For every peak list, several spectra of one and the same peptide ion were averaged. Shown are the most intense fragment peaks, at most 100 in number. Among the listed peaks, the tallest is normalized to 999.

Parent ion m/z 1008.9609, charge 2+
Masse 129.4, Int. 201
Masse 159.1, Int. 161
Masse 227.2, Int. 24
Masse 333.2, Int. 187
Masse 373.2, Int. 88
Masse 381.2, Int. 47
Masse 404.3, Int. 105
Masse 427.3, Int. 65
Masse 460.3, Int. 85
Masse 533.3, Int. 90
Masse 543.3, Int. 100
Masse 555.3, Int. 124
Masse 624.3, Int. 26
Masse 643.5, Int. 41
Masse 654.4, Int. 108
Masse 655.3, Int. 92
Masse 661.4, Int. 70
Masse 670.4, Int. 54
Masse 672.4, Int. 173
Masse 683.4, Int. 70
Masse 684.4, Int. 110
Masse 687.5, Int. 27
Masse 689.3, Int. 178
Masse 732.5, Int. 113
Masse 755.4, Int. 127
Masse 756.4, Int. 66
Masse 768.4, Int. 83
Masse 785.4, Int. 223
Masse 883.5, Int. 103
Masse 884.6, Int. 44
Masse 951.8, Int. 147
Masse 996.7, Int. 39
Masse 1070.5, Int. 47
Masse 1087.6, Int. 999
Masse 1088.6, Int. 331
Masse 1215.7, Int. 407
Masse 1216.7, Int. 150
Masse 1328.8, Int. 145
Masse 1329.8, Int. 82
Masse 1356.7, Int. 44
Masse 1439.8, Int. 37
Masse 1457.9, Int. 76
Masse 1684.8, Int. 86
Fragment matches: {"333.2": "y2 +WK", "404.3": "y3 +A", "533.3": "y4 +E", "732.5": "y6 +AQ", "1087.6": "y9 +PEE", "1215.7": "y10 +K", "1328.8": "y11 +I", "1457.9": "y12 +E", "951.8": "y16^2", "689.3": "b6", "1356.7": "b12", "1684.8": "b15 +QEA", "1070.5": "y9-NH3", "1439.8": "y12-H2O", "543.3": "b5-NH3", "672.4": "b6-NH3", "785.4": "b7-NH3", "159.1": "Imm-W", "1088.6": "y9+i", "1216.7": "y10+i", "1329.8": "y11+i"}
Putative IDs:
1) DNSNEEIKPEEAQEAWK: firm, 99%
Mods: none
Calculated monoisotopic mass: 2015.9072 Da
Bonds covered: 10 of 16

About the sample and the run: Derived from Zea mays. Ions fragmented via HCD. Fragments were measured at unit resolution, so match them within 0.5 m/z.